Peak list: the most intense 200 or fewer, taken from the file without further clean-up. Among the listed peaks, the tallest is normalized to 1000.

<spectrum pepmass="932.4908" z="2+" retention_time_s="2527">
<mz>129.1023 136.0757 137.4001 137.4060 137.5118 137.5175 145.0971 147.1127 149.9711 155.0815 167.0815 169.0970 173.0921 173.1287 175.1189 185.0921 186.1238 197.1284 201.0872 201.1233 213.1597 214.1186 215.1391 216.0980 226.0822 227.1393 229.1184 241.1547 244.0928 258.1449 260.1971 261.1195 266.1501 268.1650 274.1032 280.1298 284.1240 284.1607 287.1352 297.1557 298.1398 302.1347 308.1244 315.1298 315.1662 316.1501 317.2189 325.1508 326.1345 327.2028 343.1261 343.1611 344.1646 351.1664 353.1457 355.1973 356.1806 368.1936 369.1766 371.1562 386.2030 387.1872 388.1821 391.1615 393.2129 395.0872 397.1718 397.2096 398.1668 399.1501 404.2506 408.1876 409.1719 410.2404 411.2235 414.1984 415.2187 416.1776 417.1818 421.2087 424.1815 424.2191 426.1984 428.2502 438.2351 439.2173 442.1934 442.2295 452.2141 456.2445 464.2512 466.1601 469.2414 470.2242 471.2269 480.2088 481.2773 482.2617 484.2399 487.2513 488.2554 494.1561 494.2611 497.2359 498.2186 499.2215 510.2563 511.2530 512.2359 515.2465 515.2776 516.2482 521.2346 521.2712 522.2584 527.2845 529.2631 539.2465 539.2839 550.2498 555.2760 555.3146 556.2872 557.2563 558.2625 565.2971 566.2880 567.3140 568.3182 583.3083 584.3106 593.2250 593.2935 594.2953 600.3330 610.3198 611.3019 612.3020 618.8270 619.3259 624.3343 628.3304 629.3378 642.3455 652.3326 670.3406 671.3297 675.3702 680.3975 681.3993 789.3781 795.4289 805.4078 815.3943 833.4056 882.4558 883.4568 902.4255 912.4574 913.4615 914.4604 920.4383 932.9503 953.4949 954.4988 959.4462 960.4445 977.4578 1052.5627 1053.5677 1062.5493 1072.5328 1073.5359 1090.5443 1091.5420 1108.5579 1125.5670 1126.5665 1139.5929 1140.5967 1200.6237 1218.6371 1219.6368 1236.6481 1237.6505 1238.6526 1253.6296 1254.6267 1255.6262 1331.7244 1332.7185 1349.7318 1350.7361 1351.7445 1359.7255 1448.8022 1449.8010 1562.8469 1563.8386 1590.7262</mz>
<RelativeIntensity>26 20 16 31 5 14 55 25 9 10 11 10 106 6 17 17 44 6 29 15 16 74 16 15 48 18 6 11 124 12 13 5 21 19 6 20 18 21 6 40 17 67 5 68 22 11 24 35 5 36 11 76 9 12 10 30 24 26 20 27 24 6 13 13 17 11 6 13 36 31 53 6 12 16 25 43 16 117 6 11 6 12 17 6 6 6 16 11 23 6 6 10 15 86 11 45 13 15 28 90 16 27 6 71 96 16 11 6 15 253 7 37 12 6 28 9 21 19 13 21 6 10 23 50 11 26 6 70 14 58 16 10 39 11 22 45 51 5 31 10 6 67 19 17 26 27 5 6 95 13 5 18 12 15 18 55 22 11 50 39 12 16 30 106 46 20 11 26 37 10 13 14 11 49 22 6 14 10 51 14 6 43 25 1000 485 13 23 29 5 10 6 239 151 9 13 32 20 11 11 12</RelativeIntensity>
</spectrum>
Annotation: y1 +K 147.1127, y2 +I 260.1971, y3 +G 317.2189, y4 +S 404.2506, y5 +Y 567.3140, y6 +L 680.3975, y7 +D 795.4289, y8 +S 882.4558, y9 +A 953.4949, y10 +V 1052.5627, y11 +S 1139.5929, y12 +P 1236.6481, y12^2 618.8270, y13 +L 1349.7318, y13^2 675.3702, y14 +V 1448.8022, y15 +N 1562.8469, b2 +TA 173.0921, b3 +E 302.1347, b4 +N 416.1776, b5 +V 515.2465, b6 +L 628.3304, y1-18 129.1023, y12-18 1218.6371, y13-18 1331.7244, b2-18 155.0815, b3-18 284.1240, b4-18 398.1668, b4-17 399.1501, b5-18 497.2359, b5-17 498.2186, b6-18 610.3198, b6-17 611.3019, a2 145.0971, a4 388.1821, a5 487.2513, a6 600.3330, internal PS-18 167.0815, internal PS 185.0921, internal NV-28 186.1238, internal AE 201.0872, internal DL-28 201.1233, internal VL 213.1597, internal NV 214.1186, internal EN-28 216.0980, internal EN-18 226.0822, internal DL 229.1184, internal EN 244.0928, internal SVA 258.1449, internal PSV-18 266.1501, internal ASD 274.1032, internal PSV 284.1607, internal SDL-18 298.1398, internal YSG 308.1244, internal AEN 315.1298, internal SDL 316.1501, internal ENV-18 325.1508, internal NVL 327.2028, internal ENV 343.1611, internal PSVA 355.1973, internal ASDL 387.1872, internal AENV 414.1984, internal LYSG 421.2087, internal PSVAS 442.2295, internal ENVL 456.2445, internal PSVASD 557.2563, immonium Y 136.0757, internal ENV isotope 344.1646, b4 isotope 417.1818, a5 isotope 488.2554, b5-17 isotope 499.2215, b5 isotope 516.2482, internal PSVASD isotope 558.2625, y5 isotope 568.3182, b6-17 isotope 612.3020, y12^2 isotope 619.3259, b6 isotope 629.3378, y6 isotope 681.3993, y8 isotope 883.4568, y9 isotope 954.4988, y10 isotope 1053.5677, y11 isotope 1140.5967, y12-18 isotope 1219.6368, y12 isotope 1237.6505, y12 2nd isotope 1238.6526, y13-18 isotope 1332.7185, y13 isotope 1350.7361, y13 2nd isotope 1351.7445, y14 isotope 1449.8010, y15 isotope 1563.8386
Ranked matches:
1. TAENVLPSVASDLYSGIK	99%
Mods: none | Formula: C82H134N20O29 | Monoisotopic mass: 1862.9626 Da | Cleavages seen: 16 of 17 | Protein's organism: Coprothermobacter proteolyticus | Measured neutral mass: 1862.967 Da | Order taken from the database: T1-A2

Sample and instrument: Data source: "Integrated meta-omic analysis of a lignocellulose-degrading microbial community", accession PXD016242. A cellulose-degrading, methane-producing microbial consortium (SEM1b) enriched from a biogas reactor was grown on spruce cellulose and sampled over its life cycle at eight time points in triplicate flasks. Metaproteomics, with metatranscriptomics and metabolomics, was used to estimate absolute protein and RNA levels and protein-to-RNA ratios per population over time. Experimental condition: organism: SEM1b microbial consortium (Ruminiclostridium thermocellum, Coprothermobacter proteolyticus, Methanothermobacter thermautotrophicus and others); material: cells from culture; medium: spruce cellulose medium; time: 13 h. Protease for the digest: trypsin. Acquisition details: instrument Q Exactive, fragmentation HCD.